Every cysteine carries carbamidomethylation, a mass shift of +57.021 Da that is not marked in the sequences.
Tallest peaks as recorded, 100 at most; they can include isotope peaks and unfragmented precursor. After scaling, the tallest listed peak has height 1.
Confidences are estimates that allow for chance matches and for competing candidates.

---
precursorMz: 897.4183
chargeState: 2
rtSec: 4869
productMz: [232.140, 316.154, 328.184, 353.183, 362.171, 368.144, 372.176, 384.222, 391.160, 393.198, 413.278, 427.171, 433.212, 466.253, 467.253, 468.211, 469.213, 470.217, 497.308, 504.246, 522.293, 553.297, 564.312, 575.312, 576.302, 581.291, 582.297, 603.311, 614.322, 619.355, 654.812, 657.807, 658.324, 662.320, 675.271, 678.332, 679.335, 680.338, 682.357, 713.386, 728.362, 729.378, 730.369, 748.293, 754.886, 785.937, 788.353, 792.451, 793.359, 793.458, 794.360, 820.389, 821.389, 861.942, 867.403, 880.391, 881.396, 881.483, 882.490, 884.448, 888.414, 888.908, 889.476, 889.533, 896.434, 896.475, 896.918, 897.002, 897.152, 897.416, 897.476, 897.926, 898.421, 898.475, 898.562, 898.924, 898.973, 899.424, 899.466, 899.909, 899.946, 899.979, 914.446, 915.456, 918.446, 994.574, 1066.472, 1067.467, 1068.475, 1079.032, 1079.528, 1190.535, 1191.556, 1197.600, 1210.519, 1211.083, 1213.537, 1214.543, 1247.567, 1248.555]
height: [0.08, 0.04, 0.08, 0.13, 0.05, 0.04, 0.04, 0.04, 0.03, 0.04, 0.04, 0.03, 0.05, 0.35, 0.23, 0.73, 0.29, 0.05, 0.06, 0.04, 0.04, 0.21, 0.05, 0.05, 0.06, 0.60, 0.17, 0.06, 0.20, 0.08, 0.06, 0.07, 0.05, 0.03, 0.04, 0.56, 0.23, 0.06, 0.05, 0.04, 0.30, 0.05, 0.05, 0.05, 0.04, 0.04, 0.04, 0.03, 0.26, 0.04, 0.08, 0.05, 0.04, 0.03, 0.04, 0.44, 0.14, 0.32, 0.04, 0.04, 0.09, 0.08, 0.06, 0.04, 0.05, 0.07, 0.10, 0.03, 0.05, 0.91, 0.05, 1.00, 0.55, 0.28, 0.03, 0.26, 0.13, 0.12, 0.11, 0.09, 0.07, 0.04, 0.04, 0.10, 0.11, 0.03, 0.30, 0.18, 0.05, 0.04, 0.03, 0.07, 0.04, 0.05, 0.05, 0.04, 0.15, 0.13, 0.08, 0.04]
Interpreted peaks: 232.140 (y(2) +GR), 466.253 (y(4) +PH), 678.332 (y(6) +PD), 793.359 (y(7) +D), 880.391 (y(8) +S), 1066.472 (y(9) +W), 353.183 (b(3) +[Gln->pyro-Glu]-QIQ), 468.211 (b(4) +D), 581.291 (b(5) +L), 728.362 (b(6) +F), 914.446 (b(7) +W), 654.812 (y(11)-H2O++), 553.297 (a(5)), 888.414 (precursor-H2O++), 897.416 (precursor++), 504.246 (int. QDLF), 467.253 (y(4) isotope), 469.213 (b(4) isotope), 470.217 (b(4) 2nd isotope), 582.297 (b(5) isotope), 679.335 (y(6) isotope), 680.338 (y(6) 2nd isotope), 794.360 (y(7) isotope), 881.396 (y(8) isotope), 888.908 (precursor-H2O++ isotope), 897.926 (precursor++ isotope), 898.421 (precursor++ 2nd isotope), 898.924 (precursor++ 3rd isotope), 1067.467 (y(9) isotope), 1068.475 (y(9) 2nd isotope)
Rank 1: [Gln->pyro-Glu]-QIQDLFWSDPDPHGR (prob. 99%)
Mods: cyclisation to pyroglutamate on the N-terminus
Calculated mass: 1792.8169 Da
Error: +2.9 ppm
Intensity explained: 65%
Backbone bonds with an ion: 9 of 14
Stretches of unproven order: Q1-Q3, P10-D11, P12-H13, G14-R15

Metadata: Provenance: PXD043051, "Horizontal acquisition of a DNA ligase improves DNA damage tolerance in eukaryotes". The sample was sourced from Adineta vaga. Cleaved with trypsin. The mass spectrometer used for acquisition was timsTOF Pro.